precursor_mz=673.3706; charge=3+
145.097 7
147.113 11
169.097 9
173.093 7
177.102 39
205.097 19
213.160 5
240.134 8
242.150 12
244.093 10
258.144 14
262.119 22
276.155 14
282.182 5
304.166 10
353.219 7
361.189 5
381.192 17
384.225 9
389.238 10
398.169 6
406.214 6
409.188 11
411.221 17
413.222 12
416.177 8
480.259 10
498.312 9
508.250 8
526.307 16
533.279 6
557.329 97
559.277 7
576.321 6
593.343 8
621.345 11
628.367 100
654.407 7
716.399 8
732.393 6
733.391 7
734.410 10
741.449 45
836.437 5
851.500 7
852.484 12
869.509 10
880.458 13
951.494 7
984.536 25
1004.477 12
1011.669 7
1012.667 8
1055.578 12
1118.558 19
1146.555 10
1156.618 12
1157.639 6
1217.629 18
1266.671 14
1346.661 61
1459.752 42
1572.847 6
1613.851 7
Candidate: GFGFVLLQTADQIAPAIEK
Confidence in the match: 0.99
PTMs: none | Theoretical neutral mass: 2017.0884 Da | Explained intensity: 65% | Bond coverage: 15 of 18 | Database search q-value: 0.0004 | Protein's organism: Nematostella vectensis | Order taken from the database: G1-F2, L7-Q8, P15-A16
Peaks accounted for:
  628.367 y6+
  557.329 y5+
  741.449 y7+
  177.102 a2+
  984.536 y9+
  262.119 b3+
  205.097 b2+
  381.192 a4+
  411.221 internal PAIE
  258.144 y2-H2O+
  1266.671 y12-H2O+
  276.155 y2+
  1055.578 y10+
  242.150 internal LQ
  852.484 y8-NH3+
  1156.618 y11+
  621.345 b6+
  147.113 y1+
  409.188 b4+
  480.259 a5+
  304.166 internal GFV
  389.238 y3+
  869.509 y8+
  244.093 internal DQ
  169.097 internal AP
  416.177 internal QTAD
  593.343 a6+
  508.250 b5+
  240.134 internal APA
  173.093 internal TA
  353.219 internal IAPA
  851.500 y8-H2O+
  145.097 internal TA-CO
  282.182 internal IAP
  213.160 internal VL

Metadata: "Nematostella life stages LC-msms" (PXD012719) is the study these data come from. Source organism: Nematostella vectensis. Digestion protease: trypsin. Acquired on Q Exactive. Fragment peaks have been charge-reduced to 1+ wherever their charge could be determined.